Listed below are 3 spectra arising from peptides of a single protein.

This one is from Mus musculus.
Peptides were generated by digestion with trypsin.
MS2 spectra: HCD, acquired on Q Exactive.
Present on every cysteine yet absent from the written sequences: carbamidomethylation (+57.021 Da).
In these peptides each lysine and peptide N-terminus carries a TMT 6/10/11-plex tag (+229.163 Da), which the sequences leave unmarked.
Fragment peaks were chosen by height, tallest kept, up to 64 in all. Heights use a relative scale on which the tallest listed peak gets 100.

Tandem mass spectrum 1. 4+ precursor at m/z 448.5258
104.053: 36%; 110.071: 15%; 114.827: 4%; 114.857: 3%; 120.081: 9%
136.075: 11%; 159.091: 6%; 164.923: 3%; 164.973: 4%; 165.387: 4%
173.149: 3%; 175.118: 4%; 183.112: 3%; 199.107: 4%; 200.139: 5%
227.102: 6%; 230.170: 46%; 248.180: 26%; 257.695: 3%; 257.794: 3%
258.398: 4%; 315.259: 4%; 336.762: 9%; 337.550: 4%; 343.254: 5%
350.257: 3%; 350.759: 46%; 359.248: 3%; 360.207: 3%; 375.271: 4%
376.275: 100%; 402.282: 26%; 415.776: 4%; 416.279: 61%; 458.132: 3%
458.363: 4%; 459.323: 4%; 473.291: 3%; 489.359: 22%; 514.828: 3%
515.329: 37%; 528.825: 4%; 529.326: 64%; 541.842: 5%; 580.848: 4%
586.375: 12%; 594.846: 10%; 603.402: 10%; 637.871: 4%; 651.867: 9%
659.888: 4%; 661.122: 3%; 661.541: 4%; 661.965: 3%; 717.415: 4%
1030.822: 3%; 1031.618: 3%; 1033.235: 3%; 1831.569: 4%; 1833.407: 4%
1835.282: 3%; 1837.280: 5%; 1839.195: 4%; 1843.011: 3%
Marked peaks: 376.275 [y1 +K], 489.359 [y2 +I], 603.402 [y3 +N], 343.254 [b1 +L], 350.759 [b2++ +K], 416.279 [b3++ +M], 529.326 [b5++ +PE], 594.846 [b6++ +M], 651.867 [b7++ +N], 359.248 [y1-NH3], 586.375 [y3-NH3], 717.415 [y4-NH3], 315.259 [a1], 199.107 [internal PE-CO], 227.102 [internal PE], 104.053 [imm M], 230.170 [whole tag]
Proposed sequence: LKMPEMNIK (confident)

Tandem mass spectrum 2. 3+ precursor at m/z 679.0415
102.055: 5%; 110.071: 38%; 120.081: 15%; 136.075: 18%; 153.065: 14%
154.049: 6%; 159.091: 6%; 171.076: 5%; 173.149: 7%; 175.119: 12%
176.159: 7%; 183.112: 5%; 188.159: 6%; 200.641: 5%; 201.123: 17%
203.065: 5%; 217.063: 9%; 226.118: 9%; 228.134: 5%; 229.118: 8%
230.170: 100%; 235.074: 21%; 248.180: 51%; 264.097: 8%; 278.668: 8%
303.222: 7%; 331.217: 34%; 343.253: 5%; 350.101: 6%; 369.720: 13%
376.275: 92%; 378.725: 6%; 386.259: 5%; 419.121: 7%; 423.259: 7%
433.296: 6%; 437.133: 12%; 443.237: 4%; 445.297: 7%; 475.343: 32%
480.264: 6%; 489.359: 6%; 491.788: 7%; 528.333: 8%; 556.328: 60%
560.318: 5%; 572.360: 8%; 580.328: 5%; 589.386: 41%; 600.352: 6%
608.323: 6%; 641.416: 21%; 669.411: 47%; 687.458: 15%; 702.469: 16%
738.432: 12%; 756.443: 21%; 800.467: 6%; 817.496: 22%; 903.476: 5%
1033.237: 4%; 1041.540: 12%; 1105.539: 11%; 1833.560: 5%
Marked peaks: 376.275 [y1 +K], 475.343 [y2 +V], 589.386 [y3 +N], 702.469 [y4 +L], 817.496 [y5 +D], 331.217 [b1 +T], 556.328 [b3 +PQ], 669.411 [b4 +I], 756.443 [b5 +S], 903.476 [b6 +M(+15.99)], 1105.539 [b8 +SD], 572.360 [y3-NH3], 800.467 [y5-NH3], 738.432 [b5-H2O], 1041.540 [b8-CH4SO], 303.222 [a1], 528.333 [a3], 641.416 [a4], 183.112 [internal IS-H2O], 201.123 [internal IS], 203.065 [internal SD], 217.063 [internal SM(+15.99)-H2O], 226.118 [internal PQ], 228.134 [internal LN], 229.118 [internal DI], 235.074 [internal SM(+15.99)], 350.101 [internal M(+15.99)SD], 437.133 [internal SM(+15.99)SD], 230.170 [whole tag]
Proposed sequence: TPQISM(+15.99)SDIDLNVK (confident)

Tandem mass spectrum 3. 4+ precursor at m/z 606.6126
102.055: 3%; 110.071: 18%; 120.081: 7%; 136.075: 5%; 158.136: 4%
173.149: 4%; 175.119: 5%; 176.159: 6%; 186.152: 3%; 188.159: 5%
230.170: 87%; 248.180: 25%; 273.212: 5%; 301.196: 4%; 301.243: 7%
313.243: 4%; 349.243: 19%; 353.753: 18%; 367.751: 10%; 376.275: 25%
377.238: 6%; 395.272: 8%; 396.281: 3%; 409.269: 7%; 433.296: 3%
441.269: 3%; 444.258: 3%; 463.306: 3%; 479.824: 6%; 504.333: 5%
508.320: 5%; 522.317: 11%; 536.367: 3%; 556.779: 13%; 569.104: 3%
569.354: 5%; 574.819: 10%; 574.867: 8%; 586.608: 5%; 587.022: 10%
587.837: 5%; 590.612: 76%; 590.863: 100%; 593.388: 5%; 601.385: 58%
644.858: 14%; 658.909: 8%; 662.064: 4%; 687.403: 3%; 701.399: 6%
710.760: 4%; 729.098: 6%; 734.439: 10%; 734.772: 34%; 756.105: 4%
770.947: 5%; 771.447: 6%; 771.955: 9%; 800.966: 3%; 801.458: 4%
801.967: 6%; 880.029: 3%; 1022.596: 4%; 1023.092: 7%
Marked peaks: 376.275 [y1 +K], 504.333 [y2 +Q], 601.385 [y3 +P], 301.196 [y3++], 479.824 [y4++ +K], 536.367 [y5++ +I], 593.388 [y6++ +N], 658.909 [y7++ +M], 771.955 [y9++ +PE], 377.238 [b1 +F], 367.751 [b2++ +K], 441.269 [b3++ +M(+15.99)], 349.243 [a1], 590.612 [precursor-CH4SO++++], 102.055 [imm E], 120.081 [imm F], 230.170 [whole tag], 590.863 [precursor-CH4SO++++ M+1]
Proposed sequence: FKM(+15.99)PEMNIKPQK (confident)

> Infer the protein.
AHNAK nucleoprotein (Ahnak, E9Q616).